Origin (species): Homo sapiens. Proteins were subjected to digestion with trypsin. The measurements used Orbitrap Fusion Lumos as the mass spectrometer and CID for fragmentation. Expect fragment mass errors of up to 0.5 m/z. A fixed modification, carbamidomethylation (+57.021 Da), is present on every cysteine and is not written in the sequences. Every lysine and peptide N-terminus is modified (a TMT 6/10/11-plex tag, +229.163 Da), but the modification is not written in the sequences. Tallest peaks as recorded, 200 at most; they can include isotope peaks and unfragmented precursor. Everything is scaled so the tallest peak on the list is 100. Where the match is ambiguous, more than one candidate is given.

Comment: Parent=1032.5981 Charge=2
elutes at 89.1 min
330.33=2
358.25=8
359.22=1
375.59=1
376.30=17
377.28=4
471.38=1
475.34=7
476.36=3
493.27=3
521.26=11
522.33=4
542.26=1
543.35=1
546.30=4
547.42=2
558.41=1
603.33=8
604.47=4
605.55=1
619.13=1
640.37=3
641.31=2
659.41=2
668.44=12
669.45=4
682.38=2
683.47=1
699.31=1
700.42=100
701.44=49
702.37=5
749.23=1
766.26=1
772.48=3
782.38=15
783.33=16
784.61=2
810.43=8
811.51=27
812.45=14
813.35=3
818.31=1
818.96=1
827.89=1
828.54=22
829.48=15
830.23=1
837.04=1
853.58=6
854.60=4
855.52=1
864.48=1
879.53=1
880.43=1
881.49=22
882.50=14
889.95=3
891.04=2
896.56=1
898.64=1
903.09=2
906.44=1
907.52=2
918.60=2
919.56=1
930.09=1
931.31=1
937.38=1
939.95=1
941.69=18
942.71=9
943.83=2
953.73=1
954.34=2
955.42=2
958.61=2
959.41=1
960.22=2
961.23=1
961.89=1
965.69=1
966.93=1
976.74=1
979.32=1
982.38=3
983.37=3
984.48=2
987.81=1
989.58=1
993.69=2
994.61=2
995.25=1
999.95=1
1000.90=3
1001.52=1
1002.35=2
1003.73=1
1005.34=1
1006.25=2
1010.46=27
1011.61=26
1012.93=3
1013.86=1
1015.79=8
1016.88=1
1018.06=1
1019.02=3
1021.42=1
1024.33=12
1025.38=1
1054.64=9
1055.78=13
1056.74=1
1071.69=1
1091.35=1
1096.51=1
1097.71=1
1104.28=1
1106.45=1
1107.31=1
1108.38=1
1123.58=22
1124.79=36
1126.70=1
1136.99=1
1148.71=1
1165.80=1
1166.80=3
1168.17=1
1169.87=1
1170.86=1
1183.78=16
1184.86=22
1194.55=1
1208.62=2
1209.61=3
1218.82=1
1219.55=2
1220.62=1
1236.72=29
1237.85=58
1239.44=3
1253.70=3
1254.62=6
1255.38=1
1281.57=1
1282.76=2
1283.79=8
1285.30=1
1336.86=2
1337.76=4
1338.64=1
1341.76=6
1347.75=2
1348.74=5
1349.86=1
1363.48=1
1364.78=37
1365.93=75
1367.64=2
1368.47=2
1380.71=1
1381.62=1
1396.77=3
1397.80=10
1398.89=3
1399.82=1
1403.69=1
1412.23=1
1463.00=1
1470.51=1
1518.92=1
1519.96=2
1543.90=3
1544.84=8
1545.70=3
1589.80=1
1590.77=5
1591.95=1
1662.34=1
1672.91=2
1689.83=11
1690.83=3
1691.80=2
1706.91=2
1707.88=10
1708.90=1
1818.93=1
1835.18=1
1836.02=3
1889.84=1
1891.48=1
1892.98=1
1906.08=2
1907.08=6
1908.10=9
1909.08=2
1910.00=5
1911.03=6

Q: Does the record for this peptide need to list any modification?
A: No, none to report.

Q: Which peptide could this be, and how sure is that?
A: QYFNVELIQPGAVK
Match probability: 99%

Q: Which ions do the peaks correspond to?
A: 358.25 b1 | 376.30 y1 | 377.28 y1 M+1 | 475.34 y2 | 493.27 a2 | 521.26 b2 | 522.33 b2 M+1 | 546.30 y3 | 603.33 y4 | 604.47 y4 M+1 | 640.37 a3 | 668.44 b3 | 669.45 b3 M+1 | 700.42 y5 | 701.44 y5 M+1 | 772.48 y12^2 | 782.38 b4 | 810.43 y6-H2O | 811.51 y6-NH3 | 812.45 y6-NH3 M+1 | 828.54 y6 | 829.48 y6 M+1 | 853.58 a5 | 881.49 b5 | 882.50 b5 M+1 | 941.69 y7 | 942.71 y7 M+1 | 1010.46 b6 | 1054.64 y8 | 1123.58 b7 | 1166.80 y9-NH3 | 1183.78 y9 | 1236.72 b8 | 1282.76 y10 | 1336.86 a9 | 1347.75 b9-NH3 | 1364.78 b9 | 1396.77 y11 | 1543.90 y12 | 1706.91 y13

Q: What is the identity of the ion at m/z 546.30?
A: The peak at m/z 546.30 belongs to y3, i.e. the last 3 residues (AVK), charge 1+.

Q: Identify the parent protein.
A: Complement C3 (C3, P01024), residues 1465 to 1478.